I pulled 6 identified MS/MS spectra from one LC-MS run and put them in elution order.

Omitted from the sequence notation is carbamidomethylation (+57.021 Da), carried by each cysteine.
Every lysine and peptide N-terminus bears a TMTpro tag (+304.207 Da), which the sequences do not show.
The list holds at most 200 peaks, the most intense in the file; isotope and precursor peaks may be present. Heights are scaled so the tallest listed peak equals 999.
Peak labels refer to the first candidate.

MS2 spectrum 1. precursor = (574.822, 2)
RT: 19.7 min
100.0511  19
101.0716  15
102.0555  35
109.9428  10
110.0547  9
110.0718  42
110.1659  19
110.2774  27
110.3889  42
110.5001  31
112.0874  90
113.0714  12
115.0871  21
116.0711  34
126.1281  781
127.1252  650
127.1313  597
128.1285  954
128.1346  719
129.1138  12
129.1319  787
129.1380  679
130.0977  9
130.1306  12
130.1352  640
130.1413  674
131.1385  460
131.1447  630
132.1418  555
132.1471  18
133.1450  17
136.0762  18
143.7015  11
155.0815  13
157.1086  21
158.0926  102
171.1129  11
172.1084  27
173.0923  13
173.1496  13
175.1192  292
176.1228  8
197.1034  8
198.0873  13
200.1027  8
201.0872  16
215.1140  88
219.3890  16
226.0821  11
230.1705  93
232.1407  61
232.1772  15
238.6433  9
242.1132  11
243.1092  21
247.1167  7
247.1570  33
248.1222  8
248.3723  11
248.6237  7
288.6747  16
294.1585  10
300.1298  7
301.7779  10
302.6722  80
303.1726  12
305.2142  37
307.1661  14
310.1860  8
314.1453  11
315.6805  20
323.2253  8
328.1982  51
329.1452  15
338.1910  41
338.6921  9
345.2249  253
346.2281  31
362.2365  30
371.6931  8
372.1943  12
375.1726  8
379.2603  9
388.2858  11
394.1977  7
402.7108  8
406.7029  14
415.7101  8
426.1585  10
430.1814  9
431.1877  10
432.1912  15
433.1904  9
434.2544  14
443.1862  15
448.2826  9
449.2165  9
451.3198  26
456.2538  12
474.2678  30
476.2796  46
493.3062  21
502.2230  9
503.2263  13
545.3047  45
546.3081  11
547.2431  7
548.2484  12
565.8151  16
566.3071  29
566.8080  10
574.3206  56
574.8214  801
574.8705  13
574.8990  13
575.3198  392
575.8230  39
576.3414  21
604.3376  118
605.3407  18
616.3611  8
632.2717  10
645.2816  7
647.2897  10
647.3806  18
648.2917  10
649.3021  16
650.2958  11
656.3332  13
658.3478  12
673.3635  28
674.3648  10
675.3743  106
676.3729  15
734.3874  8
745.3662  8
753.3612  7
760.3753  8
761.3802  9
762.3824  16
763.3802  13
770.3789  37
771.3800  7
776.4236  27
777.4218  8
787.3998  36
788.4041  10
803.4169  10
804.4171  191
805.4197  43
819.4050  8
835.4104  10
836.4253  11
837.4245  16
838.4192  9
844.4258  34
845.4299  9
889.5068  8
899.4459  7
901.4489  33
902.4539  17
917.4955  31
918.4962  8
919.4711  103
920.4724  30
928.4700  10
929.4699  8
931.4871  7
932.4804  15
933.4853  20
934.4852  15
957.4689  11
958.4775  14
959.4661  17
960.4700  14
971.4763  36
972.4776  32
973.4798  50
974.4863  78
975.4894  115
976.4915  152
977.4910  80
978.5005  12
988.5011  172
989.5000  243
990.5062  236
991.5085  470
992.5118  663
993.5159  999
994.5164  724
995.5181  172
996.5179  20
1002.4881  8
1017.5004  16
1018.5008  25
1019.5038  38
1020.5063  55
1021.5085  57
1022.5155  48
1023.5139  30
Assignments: 175.1192 y(1), 232.1407 y(2), 345.2249 y(3), 474.2678 y(4), 545.3047 y(5), 673.3635 y(6), 787.3998 y(7), 362.2365 b(1), 476.2796 b(2), 604.3376 b(3), 675.3743 b(4), 804.4171 b(5), 917.4955 b(6), 157.1086 y(1)-H2O, 158.0926 y(1)-NH3, 215.1140 y(2)-NH3, 328.1982 y(3)-NH3, 456.2538 y(4)-H2O, 656.3332 y(6)-NH3, 770.3789 y(7)-NH3, 658.3478 b(4)-NH3, 448.2826 a(2), 647.3806 a(4), 776.4236 a(5), 889.5068 a(6), 565.8151 p-H2O(2+), 566.3071 p-NH3(2+), 574.8214 p(2+), 314.1453 internal NQA, 329.1452 internal QAE, 443.1862 internal NQAE, 101.0716 imm(Q), 102.0555 imm(E), 112.0874 imm(R-NH3), 129.1138 imm(R), 305.2142 whole tag, 126.1281 reporter ion, 127.1252 reporter ion, 127.1313 reporter ion, 128.1285 reporter ion, 128.1346 reporter ion, 129.1319 reporter ion, 129.1380 reporter ion, 130.1306 reporter ion, 130.1352 reporter ion, 130.1413 reporter ion, 131.1385 reporter ion, 131.1447 reporter ion, 132.1418 reporter ion, 132.1471 reporter ion, 133.1450 reporter ion, 176.1228 y(1) isotope, 346.2281 y(3) isotope, 546.3081 y(5) isotope, 566.8080 p-NH3(2+) isotope, 575.3198 p(2+) isotope, 575.8230 p(2+) 2nd isotope, 605.3407 b(3) isotope, 674.3648 y(6) isotope, 676.3729 b(4) isotope, 771.3800 y(7)-NH3 isotope, 777.4218 a(5) isotope, 788.4041 y(7) isotope, 805.4197 b(5) isotope, 918.4962 b(6) isotope
Top candidate: GNQAELGR
Estimated confidence: 99%
Calculated mass: 1147.6270 Da
Neutral mass: 1147.629 Da

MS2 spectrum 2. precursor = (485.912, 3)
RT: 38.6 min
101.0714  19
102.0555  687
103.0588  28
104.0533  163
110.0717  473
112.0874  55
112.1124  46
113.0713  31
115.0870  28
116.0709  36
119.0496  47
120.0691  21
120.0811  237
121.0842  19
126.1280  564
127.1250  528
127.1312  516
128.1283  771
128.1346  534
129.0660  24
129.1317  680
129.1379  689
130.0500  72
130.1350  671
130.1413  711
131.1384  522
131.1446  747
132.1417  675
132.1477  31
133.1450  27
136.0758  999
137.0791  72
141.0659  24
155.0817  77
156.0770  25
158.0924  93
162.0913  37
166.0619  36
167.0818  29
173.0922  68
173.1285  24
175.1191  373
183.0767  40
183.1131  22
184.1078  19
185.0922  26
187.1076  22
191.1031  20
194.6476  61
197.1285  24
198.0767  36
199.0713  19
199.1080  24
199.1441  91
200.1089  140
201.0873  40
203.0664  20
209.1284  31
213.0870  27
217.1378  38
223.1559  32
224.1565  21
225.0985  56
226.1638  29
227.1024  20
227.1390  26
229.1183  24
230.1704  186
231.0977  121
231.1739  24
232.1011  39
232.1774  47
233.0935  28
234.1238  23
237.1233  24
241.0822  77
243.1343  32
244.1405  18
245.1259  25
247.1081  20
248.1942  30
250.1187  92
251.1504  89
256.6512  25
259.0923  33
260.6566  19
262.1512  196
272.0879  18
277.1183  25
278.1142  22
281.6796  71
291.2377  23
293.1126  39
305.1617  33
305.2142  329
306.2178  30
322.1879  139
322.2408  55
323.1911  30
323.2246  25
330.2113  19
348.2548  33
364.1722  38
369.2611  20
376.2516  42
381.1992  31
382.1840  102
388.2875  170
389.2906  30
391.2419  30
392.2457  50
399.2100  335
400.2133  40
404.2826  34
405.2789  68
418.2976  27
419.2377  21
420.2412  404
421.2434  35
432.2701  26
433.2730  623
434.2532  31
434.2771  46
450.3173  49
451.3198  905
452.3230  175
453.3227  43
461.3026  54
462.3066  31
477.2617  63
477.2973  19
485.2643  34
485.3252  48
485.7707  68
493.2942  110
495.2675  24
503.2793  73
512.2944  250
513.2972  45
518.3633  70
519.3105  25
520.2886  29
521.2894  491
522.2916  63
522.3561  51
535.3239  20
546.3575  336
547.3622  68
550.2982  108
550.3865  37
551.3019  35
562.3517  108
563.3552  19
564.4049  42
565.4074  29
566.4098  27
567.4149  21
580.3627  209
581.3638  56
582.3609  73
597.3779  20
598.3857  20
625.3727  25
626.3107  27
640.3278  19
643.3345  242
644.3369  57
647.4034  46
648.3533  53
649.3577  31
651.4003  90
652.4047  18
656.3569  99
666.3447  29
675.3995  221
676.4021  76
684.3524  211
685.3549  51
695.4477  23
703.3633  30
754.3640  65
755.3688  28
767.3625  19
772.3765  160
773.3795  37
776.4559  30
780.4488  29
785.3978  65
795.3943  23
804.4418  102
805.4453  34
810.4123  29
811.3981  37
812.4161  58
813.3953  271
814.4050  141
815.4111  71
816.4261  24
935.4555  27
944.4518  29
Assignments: 175.1191 y(1), 262.1512 y(2), 399.2100 y(3), 200.1089 y(3)(2+), 512.2944 y(4), 256.6512 y(4)(2+), 643.3345 y(5), 772.3765 y(6), 420.2412 b(1), 521.2894 b(2), 684.3524 b(3), 813.3953 b(4), 158.0924 y(1)-NH3, 244.1405 y(2)-H2O, 245.1259 y(2)-NH3, 381.1992 y(3)-H2O, 382.1840 y(3)-NH3, 191.1031 y(3)-H2O(2+), 495.2675 y(4)-NH3, 626.3107 y(5)-NH3, 754.3640 y(6)-H2O, 503.2793 b(2)-H2O, 666.3447 b(3)-H2O, 392.2457 a(1), 493.2942 a(2), 656.3569 a(3), 785.3978 a(4), 223.1559 internal LH-CO, 225.0985 internal HS, 251.1504 internal LH, 293.1126 internal YE, 102.0555 imm(E), 104.0533 imm(M), 110.0717 imm(H), 112.0874 imm(R-NH3), 136.0758 imm(Y), 305.2142 whole tag, 126.1280 reporter ion, 127.1250 reporter ion, 127.1312 reporter ion, 128.1283 reporter ion, 128.1346 reporter ion, 129.1317 reporter ion, 129.1379 reporter ion, 130.1350 reporter ion, 130.1413 reporter ion, 131.1384 reporter ion, 131.1446 reporter ion, 132.1417 reporter ion, 132.1477 reporter ion, 133.1450 reporter ion, 103.0588 imm(E) isotope, 137.0791 imm(Y) isotope, 306.2178 whole tag isotope, 400.2133 y(3) isotope, 421.2434 b(1) isotope, 513.2972 y(4) isotope, 522.2916 b(2) isotope, 644.3369 y(5) isotope, 685.3549 b(3) isotope, 755.3688 y(6)-H2O isotope, 773.3795 y(6) isotope, 814.4050 b(4) isotope, 815.4111 b(4) 2nd isotope
Top candidate: DTYEMLHSR
Estimated confidence: 99%
Calculated mass: 1454.7149 Da
Neutral mass: 1454.714 Da

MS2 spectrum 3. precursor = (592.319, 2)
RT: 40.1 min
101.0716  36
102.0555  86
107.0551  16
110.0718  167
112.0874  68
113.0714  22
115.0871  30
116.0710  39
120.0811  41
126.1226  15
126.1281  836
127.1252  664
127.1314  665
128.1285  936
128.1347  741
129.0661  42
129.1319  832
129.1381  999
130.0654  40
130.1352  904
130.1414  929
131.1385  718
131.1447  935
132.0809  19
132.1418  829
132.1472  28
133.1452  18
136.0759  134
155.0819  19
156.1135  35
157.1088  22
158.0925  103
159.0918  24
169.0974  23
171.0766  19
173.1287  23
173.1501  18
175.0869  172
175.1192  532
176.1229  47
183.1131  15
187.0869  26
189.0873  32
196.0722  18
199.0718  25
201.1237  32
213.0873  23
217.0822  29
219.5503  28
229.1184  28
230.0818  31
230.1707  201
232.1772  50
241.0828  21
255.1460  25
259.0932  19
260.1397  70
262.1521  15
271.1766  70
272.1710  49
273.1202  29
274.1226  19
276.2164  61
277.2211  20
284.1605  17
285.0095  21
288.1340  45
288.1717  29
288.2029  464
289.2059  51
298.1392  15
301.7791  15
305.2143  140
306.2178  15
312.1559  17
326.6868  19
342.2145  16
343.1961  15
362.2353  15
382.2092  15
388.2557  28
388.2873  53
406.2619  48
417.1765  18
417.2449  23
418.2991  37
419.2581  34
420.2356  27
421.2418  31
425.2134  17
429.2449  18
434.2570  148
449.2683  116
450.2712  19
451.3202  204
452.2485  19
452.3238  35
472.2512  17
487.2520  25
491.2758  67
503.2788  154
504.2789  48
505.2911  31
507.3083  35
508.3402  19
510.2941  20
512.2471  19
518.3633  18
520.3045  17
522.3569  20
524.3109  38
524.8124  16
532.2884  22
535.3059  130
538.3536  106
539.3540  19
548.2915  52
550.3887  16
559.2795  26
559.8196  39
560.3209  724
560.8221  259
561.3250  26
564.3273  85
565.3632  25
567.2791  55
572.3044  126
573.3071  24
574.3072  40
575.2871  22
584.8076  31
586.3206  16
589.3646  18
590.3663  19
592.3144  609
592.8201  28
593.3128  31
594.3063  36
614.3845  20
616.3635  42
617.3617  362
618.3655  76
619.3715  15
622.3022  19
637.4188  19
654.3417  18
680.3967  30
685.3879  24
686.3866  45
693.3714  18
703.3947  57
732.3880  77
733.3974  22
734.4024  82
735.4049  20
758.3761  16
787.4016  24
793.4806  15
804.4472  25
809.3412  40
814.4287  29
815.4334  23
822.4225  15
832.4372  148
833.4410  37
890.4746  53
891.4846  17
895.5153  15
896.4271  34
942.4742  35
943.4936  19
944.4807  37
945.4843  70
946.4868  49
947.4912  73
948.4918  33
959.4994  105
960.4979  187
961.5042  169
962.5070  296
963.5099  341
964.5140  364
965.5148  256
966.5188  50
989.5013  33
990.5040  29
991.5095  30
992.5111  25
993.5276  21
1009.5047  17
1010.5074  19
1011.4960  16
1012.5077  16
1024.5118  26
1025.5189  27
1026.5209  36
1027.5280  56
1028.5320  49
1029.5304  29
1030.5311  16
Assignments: 175.1192 y(1), 288.2029 y(2), 417.2449 y(3), 617.3617 y(5), 732.3880 y(6), 452.2485 b(1), 567.2791 b(2), 896.4271 b(5), 157.1088 y(1)-H2O, 158.0925 y(1)-NH3, 271.1766 y(2)-NH3, 487.2520 y(4)-NH3, 503.2788 b(2)-CH4SO, 616.3635 b(3)-CH4SO, 703.3947 b(4)-CH4SO, 832.4372 b(5)-CH4SO, 991.5095 b(6)-H2O, 560.3209 p-CH4SO(2+), 102.0555 imm(E), 112.0874 imm(R-NH3), 305.2143 whole tag, 126.1226 reporter ion, 126.1281 reporter ion, 127.1252 reporter ion, 127.1314 reporter ion, 128.1285 reporter ion, 128.1347 reporter ion, 129.1319 reporter ion, 129.1381 reporter ion, 130.1352 reporter ion, 130.1414 reporter ion, 131.1385 reporter ion, 131.1447 reporter ion, 132.1418 reporter ion, 132.1472 reporter ion, 133.1452 reporter ion, 176.1229 y(1) isotope, 289.2059 y(2) isotope, 306.2178 whole tag isotope, 504.2789 b(2)-CH4SO isotope, 560.8221 p-CH4SO(2+) isotope, 561.3250 p-CH4SO(2+) 2nd isotope, 618.3655 y(5) isotope, 619.3715 y(5) 2nd isotope, 733.3974 y(6) isotope, 833.4410 b(5)-CH4SO isotope, 992.5111 b(6)-H2O isotope
Top candidate: M[Oxidation]DISELR
Estimated confidence: 98%
Calculated mass: 1182.6239 Da
Neutral mass: 1182.623 Da

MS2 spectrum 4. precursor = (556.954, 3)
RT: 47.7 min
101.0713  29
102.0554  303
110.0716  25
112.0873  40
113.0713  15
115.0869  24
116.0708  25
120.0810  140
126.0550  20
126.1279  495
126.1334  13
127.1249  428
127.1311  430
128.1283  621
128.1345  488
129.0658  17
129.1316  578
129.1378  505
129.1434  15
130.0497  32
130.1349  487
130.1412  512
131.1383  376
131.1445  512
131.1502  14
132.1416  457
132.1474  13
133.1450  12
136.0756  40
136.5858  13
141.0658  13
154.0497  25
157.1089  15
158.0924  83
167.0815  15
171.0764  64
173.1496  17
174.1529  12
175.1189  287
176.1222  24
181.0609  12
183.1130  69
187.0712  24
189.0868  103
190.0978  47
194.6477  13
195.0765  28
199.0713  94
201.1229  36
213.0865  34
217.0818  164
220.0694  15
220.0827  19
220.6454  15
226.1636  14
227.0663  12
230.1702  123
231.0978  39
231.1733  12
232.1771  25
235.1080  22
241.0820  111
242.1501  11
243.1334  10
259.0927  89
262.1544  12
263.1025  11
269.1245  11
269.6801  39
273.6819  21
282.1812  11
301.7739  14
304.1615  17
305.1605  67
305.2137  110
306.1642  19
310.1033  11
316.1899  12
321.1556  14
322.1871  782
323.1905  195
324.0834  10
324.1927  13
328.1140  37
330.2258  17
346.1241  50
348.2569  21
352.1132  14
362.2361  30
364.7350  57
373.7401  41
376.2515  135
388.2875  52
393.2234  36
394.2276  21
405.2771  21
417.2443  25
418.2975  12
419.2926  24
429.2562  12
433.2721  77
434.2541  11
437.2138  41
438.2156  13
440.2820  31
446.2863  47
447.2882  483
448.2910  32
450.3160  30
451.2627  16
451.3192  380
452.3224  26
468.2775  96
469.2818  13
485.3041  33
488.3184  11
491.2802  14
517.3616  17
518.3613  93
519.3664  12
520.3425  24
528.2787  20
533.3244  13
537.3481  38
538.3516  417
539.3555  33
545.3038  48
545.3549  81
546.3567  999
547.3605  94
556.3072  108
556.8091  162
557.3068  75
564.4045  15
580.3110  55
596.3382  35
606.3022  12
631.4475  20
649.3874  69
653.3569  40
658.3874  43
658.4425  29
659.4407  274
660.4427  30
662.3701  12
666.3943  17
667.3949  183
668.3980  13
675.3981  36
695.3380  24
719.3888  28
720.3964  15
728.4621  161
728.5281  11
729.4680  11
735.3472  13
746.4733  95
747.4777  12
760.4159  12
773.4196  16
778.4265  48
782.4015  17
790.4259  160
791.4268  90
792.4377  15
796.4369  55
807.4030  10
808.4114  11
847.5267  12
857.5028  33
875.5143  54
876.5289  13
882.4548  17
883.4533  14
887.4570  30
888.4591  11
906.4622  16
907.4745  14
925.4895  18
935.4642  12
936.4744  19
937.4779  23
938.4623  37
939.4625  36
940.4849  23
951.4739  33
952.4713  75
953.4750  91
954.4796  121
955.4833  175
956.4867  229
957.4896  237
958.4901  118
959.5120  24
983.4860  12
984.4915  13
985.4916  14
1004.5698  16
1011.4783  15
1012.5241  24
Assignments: 175.1189 y(1), 304.1615 y(2), 417.2443 y(3), 545.3038 y(4), 658.3874 y(5), 773.4196 y(6), 887.4570 y(7), 468.2775 b(1), 596.3382 b(2), 653.3569 b(3), 782.4015 b(4), 1011.4783 b(6), 157.1089 y(1)-H2O, 158.0924 y(1)-NH3, 528.2787 y(4)-NH3, 440.2820 a(1), 101.0713 imm(Q), 102.0554 imm(E), 112.0873 imm(R-NH3), 136.0756 imm(Y), 305.2137 whole tag, 126.1279 reporter ion, 126.1334 reporter ion, 127.1249 reporter ion, 127.1311 reporter ion, 128.1283 reporter ion, 128.1345 reporter ion, 129.1316 reporter ion, 129.1378 reporter ion, 129.1434 reporter ion, 130.1349 reporter ion, 130.1412 reporter ion, 131.1383 reporter ion, 131.1445 reporter ion, 131.1502 reporter ion, 132.1416 reporter ion, 132.1474 reporter ion, 133.1450 reporter ion, 176.1222 y(1) isotope, 469.2818 b(1) isotope, 888.4591 y(7) isotope
Top candidate: YQGENDLQLER
Estimated confidence: 90%
Calculated mass: 1667.8440 Da
From protein: Tubulin beta-8 chain (TUBB8, P29516)
Neutral mass: 1667.840 Da
Further peaks fit a co-eluting peptide: AAVISEEESK, 3+, precursor 557.65. Ions: 447.2882 b(2), 451.3192 y(1), 538.3516 y(2), 546.3567 b(3), 659.4407 b(4), 667.3949 y(3), 746.4733 b(5), 796.4369 y(4), 875.5143 b(6)

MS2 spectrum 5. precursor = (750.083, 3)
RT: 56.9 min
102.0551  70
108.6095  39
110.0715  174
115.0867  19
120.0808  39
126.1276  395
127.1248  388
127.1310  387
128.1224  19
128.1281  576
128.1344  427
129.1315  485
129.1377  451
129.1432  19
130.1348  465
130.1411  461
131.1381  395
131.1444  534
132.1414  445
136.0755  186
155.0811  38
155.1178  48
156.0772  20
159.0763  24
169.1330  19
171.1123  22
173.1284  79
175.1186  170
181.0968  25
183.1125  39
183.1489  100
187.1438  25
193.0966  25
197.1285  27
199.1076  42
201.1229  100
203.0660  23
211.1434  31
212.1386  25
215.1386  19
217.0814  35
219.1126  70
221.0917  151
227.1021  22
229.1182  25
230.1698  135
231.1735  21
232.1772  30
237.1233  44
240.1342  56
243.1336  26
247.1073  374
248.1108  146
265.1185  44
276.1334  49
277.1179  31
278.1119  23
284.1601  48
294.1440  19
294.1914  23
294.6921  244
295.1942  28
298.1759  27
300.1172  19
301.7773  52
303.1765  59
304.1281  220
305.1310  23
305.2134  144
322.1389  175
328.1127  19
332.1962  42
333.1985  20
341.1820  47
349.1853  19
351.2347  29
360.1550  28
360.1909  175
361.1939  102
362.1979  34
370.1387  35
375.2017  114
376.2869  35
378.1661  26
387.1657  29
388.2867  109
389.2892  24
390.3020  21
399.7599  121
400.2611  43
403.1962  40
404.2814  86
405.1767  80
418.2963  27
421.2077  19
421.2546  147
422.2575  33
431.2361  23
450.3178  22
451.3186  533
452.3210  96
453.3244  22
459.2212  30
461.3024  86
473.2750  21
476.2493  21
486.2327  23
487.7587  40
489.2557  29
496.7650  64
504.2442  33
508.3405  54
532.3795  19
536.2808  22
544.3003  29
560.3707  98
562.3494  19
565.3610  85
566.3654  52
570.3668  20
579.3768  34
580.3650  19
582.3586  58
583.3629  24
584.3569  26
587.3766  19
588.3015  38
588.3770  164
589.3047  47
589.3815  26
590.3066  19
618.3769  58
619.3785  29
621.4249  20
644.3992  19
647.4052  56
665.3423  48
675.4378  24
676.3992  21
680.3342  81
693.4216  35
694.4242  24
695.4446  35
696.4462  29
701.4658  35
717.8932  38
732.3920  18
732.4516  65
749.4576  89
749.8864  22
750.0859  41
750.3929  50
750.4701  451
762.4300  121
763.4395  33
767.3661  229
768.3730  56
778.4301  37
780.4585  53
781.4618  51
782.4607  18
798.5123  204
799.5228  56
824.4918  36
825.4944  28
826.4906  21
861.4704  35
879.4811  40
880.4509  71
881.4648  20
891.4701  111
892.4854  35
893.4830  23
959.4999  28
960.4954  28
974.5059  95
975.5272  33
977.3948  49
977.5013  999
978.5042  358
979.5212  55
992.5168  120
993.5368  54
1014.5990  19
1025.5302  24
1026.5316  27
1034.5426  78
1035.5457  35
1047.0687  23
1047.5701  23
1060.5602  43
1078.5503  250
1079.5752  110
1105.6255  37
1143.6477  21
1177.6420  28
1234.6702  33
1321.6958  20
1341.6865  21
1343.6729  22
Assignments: 451.3186 y(1), 588.3770 y(2), 294.6921 y(2)(2+), 701.4658 y(3), 351.2347 y(3)(2+), 798.5123 y(4), 399.7599 y(4)(2+), 404.2814 b(1), 461.3024 b(2), 560.3707 b(3), 647.4052 b(4), 762.4300 b(5), 891.4701 b(6), 992.5168 b(7), 570.3668 y(2)-H2O, 974.5059 b(7)-H2O, 376.2869 a(1), 532.3795 a(3), 102.0551 imm(E), 110.0715 imm(H), 305.2134 whole tag, 126.1276 reporter ion, 127.1248 reporter ion, 127.1310 reporter ion, 128.1224 reporter ion, 128.1281 reporter ion, 128.1344 reporter ion, 129.1315 reporter ion, 129.1377 reporter ion, 129.1432 reporter ion, 130.1348 reporter ion, 130.1411 reporter ion, 131.1381 reporter ion, 131.1444 reporter ion, 132.1414 reporter ion, 295.1942 y(2)(2+) isotope, 400.2611 y(4)(2+) isotope, 452.3210 y(1) isotope, 453.3244 y(1) 2nd isotope, 589.3815 y(2) isotope, 763.4395 b(5) isotope, 799.5228 y(4) isotope
Top candidate: VGVSDETLESEPLHK
Estimated confidence: 99%
Calculated mass: 2247.2244 Da
Neutral mass: 2247.227 Da

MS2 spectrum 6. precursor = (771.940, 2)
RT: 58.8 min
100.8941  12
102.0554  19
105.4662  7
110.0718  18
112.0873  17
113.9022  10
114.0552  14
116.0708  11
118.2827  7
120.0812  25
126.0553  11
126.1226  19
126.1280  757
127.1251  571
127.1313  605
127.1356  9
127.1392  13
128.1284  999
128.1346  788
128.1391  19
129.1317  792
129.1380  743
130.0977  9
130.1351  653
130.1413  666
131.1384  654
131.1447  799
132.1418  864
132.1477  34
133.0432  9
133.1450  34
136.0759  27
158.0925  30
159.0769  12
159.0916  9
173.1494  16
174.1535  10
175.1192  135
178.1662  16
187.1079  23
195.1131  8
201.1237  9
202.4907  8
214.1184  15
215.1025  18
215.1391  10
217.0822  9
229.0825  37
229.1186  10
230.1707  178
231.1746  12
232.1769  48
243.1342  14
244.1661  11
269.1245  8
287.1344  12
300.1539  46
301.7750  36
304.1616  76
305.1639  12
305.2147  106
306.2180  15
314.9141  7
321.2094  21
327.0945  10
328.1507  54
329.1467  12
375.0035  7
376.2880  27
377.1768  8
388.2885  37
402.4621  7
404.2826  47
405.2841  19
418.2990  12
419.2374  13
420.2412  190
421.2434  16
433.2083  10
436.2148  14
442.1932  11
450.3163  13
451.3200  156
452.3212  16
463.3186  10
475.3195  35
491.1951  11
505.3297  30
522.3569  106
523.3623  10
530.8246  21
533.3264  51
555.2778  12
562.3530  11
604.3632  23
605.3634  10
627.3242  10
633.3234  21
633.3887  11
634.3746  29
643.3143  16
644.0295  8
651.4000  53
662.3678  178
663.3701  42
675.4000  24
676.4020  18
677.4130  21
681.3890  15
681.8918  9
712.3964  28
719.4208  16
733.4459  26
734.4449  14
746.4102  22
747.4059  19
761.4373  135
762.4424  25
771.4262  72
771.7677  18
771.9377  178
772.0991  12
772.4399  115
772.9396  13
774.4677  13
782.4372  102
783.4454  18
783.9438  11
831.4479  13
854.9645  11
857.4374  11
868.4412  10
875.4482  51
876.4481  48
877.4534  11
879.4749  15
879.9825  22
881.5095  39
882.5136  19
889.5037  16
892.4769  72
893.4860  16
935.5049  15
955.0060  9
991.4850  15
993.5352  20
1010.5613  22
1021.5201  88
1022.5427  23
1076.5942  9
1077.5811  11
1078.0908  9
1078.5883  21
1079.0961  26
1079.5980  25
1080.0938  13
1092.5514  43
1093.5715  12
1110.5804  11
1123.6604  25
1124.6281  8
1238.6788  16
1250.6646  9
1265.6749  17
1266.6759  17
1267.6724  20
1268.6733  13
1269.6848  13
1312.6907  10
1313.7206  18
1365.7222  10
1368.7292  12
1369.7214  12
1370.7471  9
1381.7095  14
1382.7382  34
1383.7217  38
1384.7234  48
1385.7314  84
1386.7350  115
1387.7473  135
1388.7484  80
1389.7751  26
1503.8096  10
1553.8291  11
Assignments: 451.3200 y(1), 522.3569 y(2), 651.4000 y(3), 782.4372 y(4), 881.5095 y(5), 420.2412 b(1), 533.3264 b(2), 662.3678 b(3), 761.4373 b(4), 892.4769 b(5), 1021.5201 b(6), 1092.5514 b(7), 633.3887 y(3)-H2O, 505.3297 a(2), 634.3746 a(3), 733.4459 a(4), 771.9377 p(2+), 102.0554 imm(E), 305.2147 whole tag, 126.1226 reporter ion, 126.1280 reporter ion, 127.1251 reporter ion, 127.1313 reporter ion, 127.1356 reporter ion, 127.1392 reporter ion, 128.1284 reporter ion, 128.1346 reporter ion, 128.1391 reporter ion, 129.1317 reporter ion, 129.1380 reporter ion, 130.1351 reporter ion, 130.1413 reporter ion, 131.1384 reporter ion, 131.1447 reporter ion, 132.1418 reporter ion, 132.1477 reporter ion, 133.1450 reporter ion, 306.2180 whole tag isotope, 421.2434 b(1) isotope, 452.3212 y(1) isotope, 523.3623 y(2) isotope, 663.3701 b(3) isotope, 734.4449 a(4) isotope, 762.4424 b(4) isotope, 772.4399 p(2+) isotope, 772.9396 p(2+) 2nd isotope, 783.4454 y(4) isotope, 882.5136 y(5) isotope, 893.4860 b(5) isotope
Top candidate: DIEVMEAK
Estimated confidence: 99%
Calculated mass: 1541.8620 Da
Neutral mass: 1541.865 Da
Further peaks fit a co-eluting peptide: VAEAVDKDELTVEER, 3+, precursor 771.09. Ions: 175.1192 y(1), 304.1616 y(2), 475.3195 b(2), 604.3632 b(3), 633.3234 y(5), 675.4000 b(4), 774.4677 b(5), 875.4482 y(7)

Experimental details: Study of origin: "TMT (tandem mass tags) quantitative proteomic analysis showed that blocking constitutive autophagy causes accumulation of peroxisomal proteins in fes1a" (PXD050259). In terms of species, the sample is from Arabidopsis thaliana. The sample: material: seedlings; medium: MS solid medium. Digestion was done with trypsin. Mass spectrometer: Q Exactive HF. Fragmentation method: HCD.